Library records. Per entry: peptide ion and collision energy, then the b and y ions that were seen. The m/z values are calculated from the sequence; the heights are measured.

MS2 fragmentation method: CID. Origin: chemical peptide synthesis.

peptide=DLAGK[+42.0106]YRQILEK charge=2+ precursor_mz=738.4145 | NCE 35
#1 229.118 [40] b2
#2 276.155 [80] y2
#3 300.155 [20] b3
#4 357.177 [10] b4
#5 389.239 [130] y3
#6 487.756 [50] b8++
#7 502.324 [40] y4
#8 527.282 [50] b5
#9 544.298 [50] b9++
#10 560.330 [20] y8++
#11 588.840 [170] y9++
#12 600.840 [30] b10++
#13 624.359 [320] y10++
#14 630.382 [40] y5
#15 665.362 [30] b11++
#16 680.901 [999] y11++
#17 690.346 [20] b6
#18 786.483 [100] y6
#19 846.447 [80] b7
#20 949.547 [200] y7
#21 974.505 [140] b8
#22 1087.589 [430] b9
#23 1119.652 [30] y8
#24 1176.674 [110] y9
#25 1200.674 [549] b10
#26 1247.711 [60] y10
#27 1329.716 [430] b11

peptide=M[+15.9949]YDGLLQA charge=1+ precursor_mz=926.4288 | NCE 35
#1 311.106 [20] b2
#2 331.198 [10] y3
#3 426.133 [40] b3
#4 483.154 [60] b4
#5 501.303 [30] y5
#6 596.238 [300] b5
#7 616.330 [60] y6
#8 709.323 [849] b6
#9 837.381 [999] b7

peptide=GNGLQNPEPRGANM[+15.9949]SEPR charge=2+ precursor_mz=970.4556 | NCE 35
#1 272.172 [200] y2
#2 401.214 [31] y3
#3 470.236 [15] b5
#4 488.246 [92] y4
#5 517.246 [31] y9++
#6 532.268 [15] b10++
#7 565.772 [307] y10++
#8 584.279 [77] b6
#9 596.297 [15] b12++
#10 630.294 [31] y11++
#11 635.282 [31] y5
#12 678.820 [200] y12++
#13 681.331 [46] b7
#14 726.836 [46] b14++
#15 735.841 [61] y13++
#16 749.325 [46] y6
#17 770.352 [15] b15++
#18 799.871 [46] y14++
#19 810.374 [538] b8
#20 820.362 [31] y7
#21 834.873 [31] b16++
#22 856.413 [46] y15++
#23 877.383 [138] y8
#24 883.400 [31] b17++
#25 884.923 [154] y16++
#26 907.427 [169] b9
#27 941.945 [61] y17++
#28 1063.528 [123] b10
#29 1120.549 [31] b11
#30 1130.537 [999] y10
#31 1191.587 [61] b12
#32 1305.629 [61] b13
#33 1356.632 [15] y12
#34 1452.665 [31] b14
#35 1539.697 [31] b15
#36 1668.740 [876] b16

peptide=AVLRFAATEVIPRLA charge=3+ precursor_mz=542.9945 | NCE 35
#1 228.650 [30] y4++
#2 285.192 [40] y5++
#3 334.726 [20] y6++
#4 359.240 [10] y3
#5 415.748 [30] b8++
#6 449.771 [50] y8++
#7 456.293 [999] y4
#8 480.269 [170] b9++
#9 485.290 [20] y9++
#10 520.809 [90] y10++
#11 529.803 [509] b10++
#12 569.377 [290] y5
#13 586.345 [519] b11++
#14 587.366 [519] b5
#15 658.404 [30] b6
#16 668.445 [160] y6
#17 712.922 [30] b13++
#18 729.441 [100] b7
#19 769.464 [20] b14++
#20 797.488 [20] y7
#21 830.488 [20] b8
#22 959.531 [100] b9
#23 1040.610 [20] y10
#24 1058.599 [130] b10

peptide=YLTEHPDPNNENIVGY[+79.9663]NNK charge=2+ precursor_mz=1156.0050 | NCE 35
#1 375.199 [10] y3
#2 618.228 [40] y4
#3 622.769 [20] y10++
#4 644.304 [230] b5
#5 675.250 [220] y5
#6 741.357 [20] b6
#7 774.318 [190] y6
#8 834.357 [30] y14++
#9 847.394 [10] b15++
#10 856.384 [949] b7
#11 887.402 [70] y7
#12 902.886 [190] y15++
#13 967.407 [30] y16++
#14 968.909 [40] b16++
#15 1001.445 [90] y8
#16 1017.931 [160] y17++
#17 1025.931 [30] b17++
#18 1067.479 [70] b9
#19 1074.473 [30] y18++
#20 1082.952 [40] b18++
#21 1130.488 [70] y9
#22 1181.522 [40] b10
#23 1244.531 [40] y10
#24 1310.565 [110] b11
#25 1358.574 [60] y11
#26 1424.608 [40] b12
#27 1455.626 [999] y12
#28 1537.692 [190] b13
#29 1570.653 [60] y13
#30 1636.760 [380] b14
#31 1667.706 [350] y14
#32 1693.782 [30] b15
#33 1936.811 [50] b16

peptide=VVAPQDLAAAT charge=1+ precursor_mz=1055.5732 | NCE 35
#1 610.320 [20] b6
#2 723.404 [90] b7
#3 786.399 [270] y8
#4 794.441 [200] b8
#5 857.436 [110] y9
#6 865.478 [450] b9
#7 936.515 [999] b10

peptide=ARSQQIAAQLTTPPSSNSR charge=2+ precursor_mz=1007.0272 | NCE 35
#1 315.178 [27] b3
#2 443.236 [40] b4
#3 463.226 [54] y4
#4 473.733 [54] y9++
#5 477.759 [13] b9++
#6 530.275 [13] y10++
#7 534.301 [40] b10++
#8 550.258 [40] y5
#9 571.295 [54] b5
#10 594.304 [13] y11++
#11 629.823 [27] y12++
#12 635.349 [40] b12++
#13 647.311 [95] y6
#14 665.341 [27] y13++
#15 684.379 [270] b6
#16 732.402 [40] b14++
#17 744.363 [999] y7
#18 755.416 [108] b7
#19 775.918 [67] b15++
#20 785.913 [67] y15++
#21 819.434 [27] b16++
#22 826.453 [67] b8
#23 845.411 [216] y8
#24 849.942 [81] y16++
#25 876.455 [54] b17++
#26 893.458 [40] y17++
#27 919.971 [27] b18++
#28 946.459 [391] y9
#29 954.512 [270] b9
#30 971.509 [135] y18++
#31 1059.543 [216] y10
#32 1067.596 [149] b10
#33 1168.643 [257] b11
#34 1187.601 [203] y11
#35 1258.639 [257] y12
#36 1269.691 [783] b12
#37 1329.676 [297] y13
#38 1366.744 [27] b13
#39 1442.760 [95] y14
#40 1550.828 [27] b15
#41 1570.818 [67] y15
#42 1637.861 [27] b16
#43 1698.877 [40] y16
#44 1751.903 [27] b17
#45 1785.909 [108] y17
#46 1838.936 [54] b18

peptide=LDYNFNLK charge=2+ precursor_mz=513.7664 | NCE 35
#1 229.118 [340] b2
#2 260.197 [50] y2
#3 374.240 [90] y3
#4 392.182 [50] b3
#5 399.711 [130] y6++
#6 506.225 [50] b4
#7 521.308 [150] y4
#8 635.351 [230] y5
#9 653.293 [30] b5
#10 767.336 [30] b6
#11 798.414 [999] y6
#12 880.420 [30] b7
#13 913.441 [180] y7

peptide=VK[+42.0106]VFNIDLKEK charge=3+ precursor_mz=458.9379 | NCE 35
#1 147.113 [20] y1
#2 259.171 [120] y4++
#3 270.181 [240] b2
#4 276.155 [30] y2
#5 315.684 [20] b5++
#6 316.684 [40] y5++
#7 369.250 [120] b3
#8 372.226 [10] b6++
#9 373.226 [40] y6++
#10 404.250 [50] y3
#11 429.740 [40] b7++
#12 430.248 [20] y7++
#13 503.782 [190] y8++
#14 516.318 [50] b4
#15 517.334 [150] y4
#16 553.316 [999] y9++
#17 614.850 [100] b10++
#18 630.361 [270] b5
#19 632.361 [340] y5
#20 638.369 [330] y10++
#21 743.445 [30] b6
#22 745.445 [50] y6
#23 858.472 [50] b7
#24 859.488 [60] y7
#25 971.556 [10] b8
#26 1006.557 [10] y8

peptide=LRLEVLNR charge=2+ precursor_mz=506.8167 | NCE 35
#1 175.119 [185] y1
#2 270.192 [243] b2
#3 289.162 [57] y2
#4 383.277 [71] b3
#5 402.246 [157] y3
#6 450.275 [143] y7++
#7 501.314 [457] y4
#8 512.319 [214] b4
#9 611.388 [314] b5
#10 630.357 [285] y5
#11 724.472 [400] b6
#12 743.441 [999] y6
#13 838.515 [528] b7

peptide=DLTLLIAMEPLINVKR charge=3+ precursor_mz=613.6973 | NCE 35
#1 201.645 [80] y3++
#2 229.118 [70] b2
#3 258.666 [20] y4++
#4 303.214 [20] y2
#5 315.208 [10] y5++
#6 330.166 [80] b3
#7 371.750 [30] y6++
#8 402.282 [20] y3
#9 420.277 [90] y7++
#10 443.250 [100] b4
#11 484.798 [160] y8++
#12 516.325 [50] y4
#13 550.318 [480] y9++
#14 556.334 [240] b5
#15 585.837 [689] y10++
#16 629.409 [30] y5
#17 642.379 [909] y11++
#18 669.418 [120] b6
#19 698.921 [859] y12++
#20 740.455 [150] b7
#21 742.493 [50] y6
#22 755.463 [410] y13++
#23 805.987 [999] y14++
#24 832.986 [20] b15++
#25 839.546 [40] y7
#26 862.529 [20] y15++
#27 871.496 [60] b8
#28 968.589 [40] y8
#29 1000.538 [50] b9
#30 1097.591 [20] b10
#31 1099.629 [20] y9

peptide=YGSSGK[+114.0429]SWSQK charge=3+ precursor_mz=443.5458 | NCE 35
#1 147.113 [80] y1
#2 221.092 [270] b2
#3 275.171 [90] y2
#4 308.124 [80] b3
#5 318.161 [120] y5++
#6 347.661 [130] b6++
#7 362.203 [500] y3
#8 391.177 [60] b7++
#9 395.156 [30] b4
#10 452.178 [50] b5
#11 467.741 [160] y7++
#12 484.217 [100] b8++
#13 511.257 [150] y8++
#14 527.733 [30] b9++
#15 548.283 [360] y4
#16 554.773 [999] y9++
#17 583.283 [989] y10++
#18 591.762 [90] b10++
#19 635.315 [589] y5
#20 694.315 [80] b6
#21 781.348 [30] b7

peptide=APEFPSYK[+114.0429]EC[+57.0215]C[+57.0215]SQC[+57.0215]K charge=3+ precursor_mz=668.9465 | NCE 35
#1 298.140 [91] b3
#2 307.143 [61] y2
#3 341.636 [15] y5++
#4 421.651 [30] y6++
#5 435.202 [30] y3
#6 445.208 [166] b4
#7 486.173 [30] y7++
#8 517.751 [15] b8++
#9 522.234 [106] y4
#10 542.261 [15] b5
#11 582.272 [45] b9++
#12 607.242 [182] y8++
#13 629.293 [30] b6
#14 682.265 [121] y5
#15 688.773 [61] y9++
#16 732.289 [91] y10++
#17 780.816 [999] y11++
#18 792.356 [61] b7
#19 842.295 [151] y6
#20 849.848 [15] b13++
#21 854.350 [862] y12++
#22 918.871 [287] y13++
#23 929.863 [30] b14++
#24 967.398 [106] y14++
#25 971.338 [121] y7
#26 1034.494 [30] b8

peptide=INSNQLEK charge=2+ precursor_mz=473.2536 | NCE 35
#1 147.113 [40] y1
#2 228.134 [310] b2
#3 276.155 [70] y2
#4 315.166 [40] b3
#5 316.174 [30] y5++
#6 389.239 [50] y3
#7 416.712 [60] y7++
#8 429.209 [10] b4
#9 517.298 [30] y4
#10 557.268 [20] b5
#11 631.341 [110] y5
#12 670.352 [30] b6
#13 718.373 [999] y6
#14 799.394 [60] b7
#15 832.416 [280] y7